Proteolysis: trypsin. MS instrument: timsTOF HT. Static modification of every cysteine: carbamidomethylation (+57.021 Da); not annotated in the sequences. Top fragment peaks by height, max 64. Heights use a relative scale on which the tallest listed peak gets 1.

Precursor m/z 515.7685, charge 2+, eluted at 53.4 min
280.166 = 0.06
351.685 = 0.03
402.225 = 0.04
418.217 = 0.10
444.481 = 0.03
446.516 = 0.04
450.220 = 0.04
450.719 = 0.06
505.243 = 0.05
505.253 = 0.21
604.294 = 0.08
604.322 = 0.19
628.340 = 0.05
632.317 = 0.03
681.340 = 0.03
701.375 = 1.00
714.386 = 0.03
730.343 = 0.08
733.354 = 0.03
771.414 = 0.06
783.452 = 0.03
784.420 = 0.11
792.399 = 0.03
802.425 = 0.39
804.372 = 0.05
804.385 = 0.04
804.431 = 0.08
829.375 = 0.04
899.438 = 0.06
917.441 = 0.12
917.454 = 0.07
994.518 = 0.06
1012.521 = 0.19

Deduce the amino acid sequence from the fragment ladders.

With a charge of 2+, the precursor at m/z 515.7685 amounts to 1029.522 Da as a neutral molecule.

y series, reading in from the C-terminus, initial value water plus a proton (19.018):
y ion 418.217: +399.199 = an open gap
y ion 505.253: +87.036 = S
y ion 604.322: +99.069 = V
y ion 701.375: +97.053 = P
y ion 802.425: +101.050 = T
y ion 917.441: +115.016 = D
Subtracting the last y ion from MH+: 113.09 = L/I

That gives LDTPVS[399.199 Da]; these steps do not settle the rest. L stands for leucine or isoleucine, which have the same mass.

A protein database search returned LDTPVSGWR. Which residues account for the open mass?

399.199 Da is GWR, whose residues add up to 399.202.
Total: 1029.524 Da calculated, 1029.522 Da from the precursor.

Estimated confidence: 0.99
Ions assigned: 418.217 y3, 450.220 y8-H2O²⁺, 450.719 y8-NH3²⁺, 505.253 y4, 604.322 y5, 701.375 y6, 784.420 y7-H2O, 802.425 y7, 899.438 y8-H2O, 917.441 y8